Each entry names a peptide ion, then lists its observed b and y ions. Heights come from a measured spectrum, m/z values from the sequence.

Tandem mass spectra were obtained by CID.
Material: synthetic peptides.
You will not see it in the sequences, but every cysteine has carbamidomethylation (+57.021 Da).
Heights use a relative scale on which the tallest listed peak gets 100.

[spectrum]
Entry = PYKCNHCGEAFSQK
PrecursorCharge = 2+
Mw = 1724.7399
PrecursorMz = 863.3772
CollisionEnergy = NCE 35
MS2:
261.123: 4% = b2
275.171: 2% = y2
362.203: 27% = y3
389.218: 10% = b3
509.205: 31% = b8^2+
509.272: 31% = y4
532.235: 2% = y9^2+
549.249: 11% = b4
580.309: 30% = y5
663.292: 23% = b5
669.272: 17% = y11^2+
682.779: 10% = b11^2+
709.352: 19% = y6
726.295: 10% = b12^2+
733.319: 97% = y12^2+
766.373: 47% = y7
790.324: 100% = b13^2+
800.351: 67% = b6
926.404: 48% = y8
960.381: 33% = b7
1017.403: 16% = b8
1063.463: 38% = y9
1146.446: 41% = b9
1177.505: 38% = y10
1217.483: 22% = b10
1337.536: 48% = y11
1364.551: 55% = b11
1451.583: 17% = b12
1579.642: 1% = b13

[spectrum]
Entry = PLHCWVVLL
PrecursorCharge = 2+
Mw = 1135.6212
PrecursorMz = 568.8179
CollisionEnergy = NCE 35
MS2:
211.144: 1% = b2
245.186: 21% = y2
344.254: 4% = y3
348.203: 2% = b3
397.194: 7% = b6^2+
443.323: 1% = y4
446.729: 54% = b7^2+
463.749: 1% = y7^2+
503.271: 100% = b8^2+
508.234: 2% = b4
520.292: 1% = y8^2+
629.402: 1% = y5
694.313: 5% = b5
789.433: 1% = y6
793.381: 23% = b6
892.450: 63% = b7
926.492: 1% = y7
1005.534: 7% = b8
1039.576: 1% = y8

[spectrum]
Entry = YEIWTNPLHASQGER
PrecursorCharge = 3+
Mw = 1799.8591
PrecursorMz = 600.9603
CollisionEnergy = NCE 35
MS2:
175.119: 1% = y1
181.095: 1% = y3^2+
245.124: 1% = y4^2+
288.640: 1% = y5^2+
293.113: 31% = b2
304.162: 1% = y2
324.159: 1% = y6^2+
361.183: 1% = y3
392.688: 5% = y7^2+
406.197: 10% = b3
449.230: 1% = y8^2+
489.242: 1% = y4
497.757: 14% = y9^2+
554.778: 9% = y10^2+
576.274: 2% = y5
577.785: 1% = b9^2+
592.277: 5% = b4
605.302: 2% = y11^2+
647.311: 2% = y6
656.820: 1% = b11^2+
693.324: 2% = b5
698.342: 62% = y12^2+
720.849: 1% = b12^2+
749.360: 1% = b13^2+
754.884: 100% = y13^2+
784.370: 3% = y7
807.367: 1% = b6
813.881: 1% = b14^2+
819.405: 5% = y14^2+
897.454: 1% = y8
904.420: 1% = b7
994.506: 1% = y9
1017.504: 1% = b8
1108.549: 1% = y10
1209.597: 1% = y11
1225.600: 1% = b10
1312.632: 1% = b11